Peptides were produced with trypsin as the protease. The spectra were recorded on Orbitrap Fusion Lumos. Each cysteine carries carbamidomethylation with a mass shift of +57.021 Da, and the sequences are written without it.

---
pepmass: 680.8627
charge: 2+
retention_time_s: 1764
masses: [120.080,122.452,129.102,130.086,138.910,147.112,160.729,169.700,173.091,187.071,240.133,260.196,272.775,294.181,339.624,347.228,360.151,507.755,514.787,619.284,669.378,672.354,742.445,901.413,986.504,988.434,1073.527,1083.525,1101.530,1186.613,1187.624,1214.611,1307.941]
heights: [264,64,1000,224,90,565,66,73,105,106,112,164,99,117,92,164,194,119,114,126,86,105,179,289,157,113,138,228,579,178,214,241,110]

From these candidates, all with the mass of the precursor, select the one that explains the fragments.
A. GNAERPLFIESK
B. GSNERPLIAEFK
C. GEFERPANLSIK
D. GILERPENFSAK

C
How many b and y ions match? 2 for A, 3 for B, 10 for C and 2 for D.

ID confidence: 0.99
Peak labels:
| m/z | ion |
|---|---|
| 129.102 | y1-H2O |
| 1101.530 | b10 |
| 147.112 | y1 |
| 901.413 | b8 |
| 120.080 | imm(F) |
| 1214.611 | b11 |
| 1083.525 | b10-H2O |
| 130.086 | y1-NH3 |
| 1187.624 | a11 isotope |
| 742.445 | y7 |
| 1186.613 | a11 |
| 260.196 | y2 |
| 347.228 | y3 |
| 619.284 | b5 |
| 507.755 | b9++ |
| 187.071 | b2 |
| 672.354 | prec-NH3++ |